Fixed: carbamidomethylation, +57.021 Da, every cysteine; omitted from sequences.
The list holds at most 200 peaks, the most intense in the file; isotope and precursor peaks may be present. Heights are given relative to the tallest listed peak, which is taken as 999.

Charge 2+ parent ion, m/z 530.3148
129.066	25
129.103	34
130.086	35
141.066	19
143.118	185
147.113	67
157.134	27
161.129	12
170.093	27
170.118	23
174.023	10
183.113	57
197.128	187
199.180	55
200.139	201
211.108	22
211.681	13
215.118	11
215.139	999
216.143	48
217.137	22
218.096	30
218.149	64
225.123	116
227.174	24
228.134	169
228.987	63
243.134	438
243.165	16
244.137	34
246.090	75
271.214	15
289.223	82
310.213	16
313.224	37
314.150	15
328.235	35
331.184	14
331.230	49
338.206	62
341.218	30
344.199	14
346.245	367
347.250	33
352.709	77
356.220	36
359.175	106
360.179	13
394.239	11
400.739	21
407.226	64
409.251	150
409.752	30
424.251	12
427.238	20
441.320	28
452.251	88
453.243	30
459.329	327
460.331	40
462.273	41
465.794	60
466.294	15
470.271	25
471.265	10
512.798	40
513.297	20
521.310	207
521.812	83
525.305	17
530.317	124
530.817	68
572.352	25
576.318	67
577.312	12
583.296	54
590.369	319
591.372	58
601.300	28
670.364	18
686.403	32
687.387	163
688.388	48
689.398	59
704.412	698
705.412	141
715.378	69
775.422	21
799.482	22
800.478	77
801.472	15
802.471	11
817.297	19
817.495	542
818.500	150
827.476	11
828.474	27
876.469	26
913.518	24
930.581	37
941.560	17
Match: ELLNMIGK(me)K, probability 0.90
PTMs: methylation on K8 | Chemical formula: C47H86N12O13S | Theoretical neutral mass: 1058.6158 Da | Precursor error: -0.7 ppm | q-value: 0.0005 | Neutral mass: 1058.615 Da | Order not fixed by the main ion series: none
Explained peaks: a2 215.139, y6 704.412, y7 817.495, b2 243.134, y3 346.245, y4 459.329, y5 590.369, precursor-18(2+) 521.310, GK(me) internal 200.139, LN internal 228.134, y6-17 687.387, y7(2+) 409.251, y7+i 818.500, y6+i 705.412, precursor(2+) 530.317, b2-18 225.123, LNM internal 359.175, b4-18 452.251, precursor-18(2+)+i 521.812, y2 289.223, y6(2+) 352.709, NM internal 246.090, precursor(2+)+i 530.817, y1 147.113, b3-18 338.206, y8(2+) 465.794, y5+i 591.372, LL-28 internal 199.180, b5-18 583.296, a2+i 216.143, y6-17+i 688.388, y4+i 460.331, IGK(me) internal 313.224, y8 930.581, b3 356.220, y1-17 130.086, y3-18 328.235, y1-18 129.103, b2+i 244.137, y3+i 347.250, LLN internal 341.218, y7(2+)+i 409.752, NM-28 internal 218.096, b5 601.300, y4-18 441.320, b8 913.518, LL internal 227.174, y7-17(2+) 400.739, y8(2+)+i 466.294, y2-18 271.214, y6-17(2+) 344.199, LNM internal+i 360.179

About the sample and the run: Recorded for this sample: organism: Metallosphaera javensis; material: whole cells; treatment: none (host monoculture). The proteins underwent trypsin digestion. Instrument: Orbitrap Exploris 480; fragmentation: HCD.